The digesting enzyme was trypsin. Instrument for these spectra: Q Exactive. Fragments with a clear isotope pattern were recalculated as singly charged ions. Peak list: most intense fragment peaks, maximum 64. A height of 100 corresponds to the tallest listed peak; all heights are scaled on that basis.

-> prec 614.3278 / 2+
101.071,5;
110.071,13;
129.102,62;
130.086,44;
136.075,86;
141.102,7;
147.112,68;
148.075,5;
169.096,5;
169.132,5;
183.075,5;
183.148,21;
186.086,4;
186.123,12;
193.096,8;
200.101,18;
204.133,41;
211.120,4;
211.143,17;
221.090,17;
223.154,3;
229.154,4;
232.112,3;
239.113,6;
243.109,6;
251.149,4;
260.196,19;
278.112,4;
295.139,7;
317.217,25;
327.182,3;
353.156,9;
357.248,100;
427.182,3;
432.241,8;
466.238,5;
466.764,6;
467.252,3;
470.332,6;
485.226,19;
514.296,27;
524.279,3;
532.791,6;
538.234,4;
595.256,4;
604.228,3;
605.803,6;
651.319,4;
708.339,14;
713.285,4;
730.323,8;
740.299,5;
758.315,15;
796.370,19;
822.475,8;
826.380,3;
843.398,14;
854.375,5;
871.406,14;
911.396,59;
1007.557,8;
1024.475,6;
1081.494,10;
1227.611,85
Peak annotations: 147.112: y1, 260.196: y2, 357.248: y3, 470.332: y4, 822.475: y7, 1007.557: y9, 532.791: y10^2, 221.090: b2, 278.112: b3, 758.315: b7, 871.406: b8, 129.102: y1-18, 130.086: y1-17, 466.764: y8-18^2, 524.279: y10-17^2, 604.228: b6-17, 740.299: b7-18, 854.375: b8-17, 193.096: a2, 730.323: a7, 183.148: IP-28 internal, 186.086: GQ internal, 211.120: TH-28 internal, 211.143: IP internal, 223.154: HI-28 internal, 239.113: TH internal, 243.109: QN internal, 251.149: HI internal, 353.156: NTH internal, 466.238: NTHI internal, 101.071: imm Q, 110.071: imm H, 136.075: imm Y
Candidate: YGGQNTHIPLK
Match probability: 0.99
Runners-up: none in contention
Modified residues: none | Theoretical neutral mass: 1226.6408 Da | Mass error: +0.2 ppm | Share of listed intensity explained: 58% | Bonds covered: 8 of 10 | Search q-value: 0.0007 | Neutral mass: 1226.641 Da | Termini: one end was not made by the enzyme